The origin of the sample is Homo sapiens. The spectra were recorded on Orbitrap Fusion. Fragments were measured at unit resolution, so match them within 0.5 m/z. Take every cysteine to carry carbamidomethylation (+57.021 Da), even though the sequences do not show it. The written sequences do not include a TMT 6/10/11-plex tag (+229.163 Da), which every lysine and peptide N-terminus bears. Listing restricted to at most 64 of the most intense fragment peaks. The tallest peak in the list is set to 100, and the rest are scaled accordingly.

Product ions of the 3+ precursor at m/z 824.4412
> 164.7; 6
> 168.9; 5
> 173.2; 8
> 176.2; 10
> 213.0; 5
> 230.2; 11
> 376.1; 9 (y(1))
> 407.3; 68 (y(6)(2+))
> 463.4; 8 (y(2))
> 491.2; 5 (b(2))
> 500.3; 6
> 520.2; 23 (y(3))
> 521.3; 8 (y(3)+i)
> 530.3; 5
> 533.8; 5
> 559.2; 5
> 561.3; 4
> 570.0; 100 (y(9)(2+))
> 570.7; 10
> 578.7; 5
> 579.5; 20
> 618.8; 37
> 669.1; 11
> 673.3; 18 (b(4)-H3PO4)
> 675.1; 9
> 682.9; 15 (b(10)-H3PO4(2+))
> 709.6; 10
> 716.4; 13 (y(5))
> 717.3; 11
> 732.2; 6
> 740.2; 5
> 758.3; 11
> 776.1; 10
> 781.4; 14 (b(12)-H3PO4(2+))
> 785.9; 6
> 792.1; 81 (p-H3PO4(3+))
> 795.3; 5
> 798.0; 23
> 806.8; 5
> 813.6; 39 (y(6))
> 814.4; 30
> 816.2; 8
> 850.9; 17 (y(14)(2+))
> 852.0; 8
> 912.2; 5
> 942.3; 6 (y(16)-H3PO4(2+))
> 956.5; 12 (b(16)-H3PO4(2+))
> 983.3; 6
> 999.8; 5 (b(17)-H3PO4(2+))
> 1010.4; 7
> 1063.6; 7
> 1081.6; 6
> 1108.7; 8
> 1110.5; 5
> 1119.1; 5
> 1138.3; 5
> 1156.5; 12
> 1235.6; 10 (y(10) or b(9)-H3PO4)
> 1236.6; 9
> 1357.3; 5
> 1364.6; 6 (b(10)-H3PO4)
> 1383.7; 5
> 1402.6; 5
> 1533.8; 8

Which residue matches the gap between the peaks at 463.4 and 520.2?
Observed 56.8, residue mass 57.0, matched to glycine (G).

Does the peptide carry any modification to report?
Yes, as follows: phosphorylation on S3.

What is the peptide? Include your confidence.
FNS[+79.9663]LPRPDPEPVPPVGSK 99%

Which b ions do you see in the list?
b2.

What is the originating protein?
Pleckstrin homology domain-containing family G member 3 (PLEKHG3, A1L390), residues 757 to 774.